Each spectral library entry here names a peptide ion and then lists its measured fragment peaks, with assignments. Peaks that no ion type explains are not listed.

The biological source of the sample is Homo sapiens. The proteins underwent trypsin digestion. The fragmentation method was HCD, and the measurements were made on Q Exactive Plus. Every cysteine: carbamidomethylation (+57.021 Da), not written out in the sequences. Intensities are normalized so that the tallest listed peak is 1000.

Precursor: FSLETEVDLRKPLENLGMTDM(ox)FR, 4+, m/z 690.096
1205.598,14 <y20²⁺>
1173.596,18 <y20-CH4SO²⁺>
1141.070,30 <y19²⁺>
1109.071,32 <y19-CH4SO²⁺>
1100.489,18 <y9>
1090.547,15 <y18²⁺>
1058.550,20 <y18-CH4SO²⁺>
1036.486,22 <y9-CH4SO>
1026.025,21 <y17²⁺>
994.027,20 <y17-CH4SO²⁺>
986.442,21 <y8>
976.493,28 <y16²⁺>
944.493,24 <y16-CH4SO²⁺>
922.443,23 <y8-CH4SO>
918.977,44 <y15²⁺>
886.978,47 <y15-CH4SO²⁺>
873.359,148 <y7>
841.756,16 <y21³⁺>
816.337,38 <y6>
809.360,141 <y7-CH4SO>
804.067,17 <y20³⁺>
761.048,23 <y19³⁺>
752.335,34 <y6-CH4SO>
685.296,75 <y5>
621.299,48 <y5-CH4SO>
584.249,29 <y4>
520.251,18 <y4-CH4SO>
473.225,12 <LETE internal>
469.223,51 <y3>
431.215,13 <SLET internal>
405.225,56 <y3-CH4SO>
360.140,21 <ETE internal>
344.181,20 <LET internal>
342.130,36 <ETE-H2O internal>
340.187,15 <PLE internal>
326.171,16 <LET-H2O internal>
322.187,21 <y2>
305.160,11 <y2-NH3>
243.134,105 <LE internal>
235.108,144 <b2>
231.097,92 <ET internal>
229.118,13 <EV internal>
228.134,16 <NL internal>
217.098,48 <b2-H2O>
215.139,112 <LE-CO internal>
213.087,49 <ET-H2O internal>
211.144,23 <PL internal>
207.113,297 <a2>
203.103,56 <ET-CO internal>
201.124,113 <SL internal>
200.139,26 <NL-CO internal>
183.149,28 <PL-CO internal>
183.113,22 <SL-H2O internal>
175.119,52 <y1>
173.129,219 <SL-CO internal>
120.081,1000 <immonium F>
Reliability: 99%

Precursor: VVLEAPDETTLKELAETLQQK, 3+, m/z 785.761
1401.799,39 <y12>
1300.750,42 <y11>
1187.664,119 <y10>
1079.071,128 <y19²⁺>
1059.570,123 <y9>
1022.529,94 <y18²⁺>
1013.523,48 <y18-H2O²⁺>
958.005,212 <y17²⁺>
930.524,87 <y8>
922.487,311 <y16²⁺>
817.444,128 <y7>
816.450,50 <y14²⁺>
751.927,32 <y13²⁺>
746.406,76 <y6>
617.364,109 <y5>
516.315,66 <y4>
443.176,63 <PDET internal>
441.274,45 <b4>
403.231,78 <y3>
386.204,104 <y3-NH3>
342.201,61 <VLE internal>
342.130,120 <PDE internal>
314.172,138 <LEA internal>
312.228,111 <b3>
284.125,31 <APD internal>
275.172,125 <y2>
258.145,124 <y2-NH3>
257.161,95 <y2-H2O>
199.144,784 <b2>
171.149,1000 <a2>
147.113,81 <y1>
130.087,43 <y1-NH3>
129.103,167 <y1-H2O>
Reliability: 99%

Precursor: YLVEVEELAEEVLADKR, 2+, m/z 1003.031
1629.845,187 <y14>
1500.794,236 <y13>
1401.733,417 <y12>
1272.679,220 <y11>
1143.643,285 <y10>
1030.556,465 <y9>
975.514,192 <b8>
959.520,243 <y8>
844.413,199 <b7-H2O>
830.485,166 <y7>
701.432,131 <y6>
602.363,141 <y5>
505.271,225 <b4>
376.226,279 <b3>
328.188,318 <VEV internal>
303.215,1000 <y2>
277.155,857 <b2>
249.160,458 <a2>
175.120,384 <y1>
136.076,567 <immonium Y>
Reliability: 99%

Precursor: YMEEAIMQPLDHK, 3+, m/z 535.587
981.519,48 <y8>
868.436,206 <y7>
737.321,50 <b6>
720.374,182 <y6-NH3>
719.390,58 <y6-H2O>
624.234,134 <b5>
609.337,762 <y5>
591.329,143 <y5-H2O>
463.230,145 <PLDH internal>
461.171,140 <MEEA internal>
443.214,57 <EEAI internal>
424.153,78 <b3>
399.200,133 <y3>
390.133,79 <MEE internal>
381.188,57 <y3-H2O>
330.130,250 <EEA internal>
326.171,123 <PLD internal>
314.173,57 <EAI internal>
312.119,151 <EEA-H2O internal>
305.172,53 <y5²⁺>
296.164,54 <y5-H2O²⁺>
295.111,119 <b2>
284.172,505 <y2>
267.117,521 <a2>
266.162,228 <y2-H2O>
147.113,216 <y1>
136.076,1000 <immonium Y>
130.087,127 <y1-NH3>
129.103,350 <y1-H2O>
Reliability: 99%

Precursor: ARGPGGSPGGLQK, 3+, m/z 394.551
599.352,445 <y6>
583.293,356 <b7>
565.284,232 <b7-H2O>
555.304,499 <a7>
502.300,514 <y5>
496.263,445 <b6>
485.274,74 <y5-NH3>
468.272,172 <a6>
454.243,87 <b11²⁺>
453.247,98 <PGGLQ internal>
445.280,123 <y4>
439.242,203 <b5>
411.248,48 <a5>
388.260,61 <y3>
369.189,54 <b9²⁺>
356.196,51 <GGLQ internal>
325.189,175 <PGGL internal>
300.180,472 <y6²⁺>
285.169,99 <b3>
283.148,112 <b7-H2O²⁺>
275.173,106 <y2>
258.145,323 <y2-NH3>
257.160,133 <y2-H2O>
228.146,78 <b2>
228.134,91 <GGL internal>
212.103,305 <GPG internal>
211.120,157 <b2-NH3>
147.113,349 <y1>
130.087,339 <y1-NH3>
129.103,1000 <y1-H2O>
Reliability: 99%